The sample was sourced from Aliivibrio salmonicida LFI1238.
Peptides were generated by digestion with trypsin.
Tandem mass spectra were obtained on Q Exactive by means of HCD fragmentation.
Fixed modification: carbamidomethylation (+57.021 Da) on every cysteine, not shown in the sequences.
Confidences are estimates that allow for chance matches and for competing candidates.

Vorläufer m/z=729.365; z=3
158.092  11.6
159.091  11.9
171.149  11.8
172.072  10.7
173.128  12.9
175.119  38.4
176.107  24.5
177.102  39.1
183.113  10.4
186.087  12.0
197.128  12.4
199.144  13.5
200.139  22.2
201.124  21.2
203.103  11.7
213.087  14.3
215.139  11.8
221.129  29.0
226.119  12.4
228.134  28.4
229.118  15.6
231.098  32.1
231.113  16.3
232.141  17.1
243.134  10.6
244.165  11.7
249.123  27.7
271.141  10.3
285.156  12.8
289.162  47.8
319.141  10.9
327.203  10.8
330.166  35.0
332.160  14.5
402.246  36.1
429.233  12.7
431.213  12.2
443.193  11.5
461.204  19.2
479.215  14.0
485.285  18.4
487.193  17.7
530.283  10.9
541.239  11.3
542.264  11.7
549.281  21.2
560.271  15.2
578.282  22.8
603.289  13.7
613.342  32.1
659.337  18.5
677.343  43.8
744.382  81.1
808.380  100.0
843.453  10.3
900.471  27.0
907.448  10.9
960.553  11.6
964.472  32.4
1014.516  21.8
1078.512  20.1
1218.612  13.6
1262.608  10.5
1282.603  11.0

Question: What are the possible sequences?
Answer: FTTEVVVQGFNGVMQM[Oxidation]LGGR
Confidence: very strong, 98%

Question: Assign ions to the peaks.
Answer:
158.092: y1-17
171.149: internal VV-28
172.072: internal NG
175.119: y1
186.087: internal QG
199.144: internal VV
200.139: internal VQ-28
201.124: internal EV-28
203.103: internal TT
213.087: internal TE-18
221.129: a2
228.134: internal VQ
229.118: internal EV
231.098: internal TE
231.113: b2-18
232.141: y2
249.123: b2
271.141: internal NGV
285.156: internal VQG
289.162: y3
319.141: internal GFN
327.203: internal VVQ
330.166: internal TEV
332.160: b3-18
402.246: y4
429.233: internal TEVV
431.213: internal TTEV
461.204: b4-18
479.215: b4
485.285: y5-64
549.281: y5
560.271: b5-18
578.282: b5
613.342: y6-64
659.337: b6-18
744.382: y7-64
808.380: y7
843.453: y8-64
900.471: y9-64
907.448: y8
964.472: y9
1014.516: y10-64
1078.512: y10
1218.612: y12-64
1262.608: b12-17
1282.603: y12

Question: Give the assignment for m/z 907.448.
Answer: m/z 907.448 is y8: the last 8 residues (VMQMLGGR), charge 1+.

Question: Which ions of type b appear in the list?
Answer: b2, b4 and b5.

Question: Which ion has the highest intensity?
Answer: The ion y7 gives the peak at m/z 808.380; it corresponds to the last 7 residues (MQMLGGR), charge 1+.

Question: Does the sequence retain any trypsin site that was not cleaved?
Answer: Zero.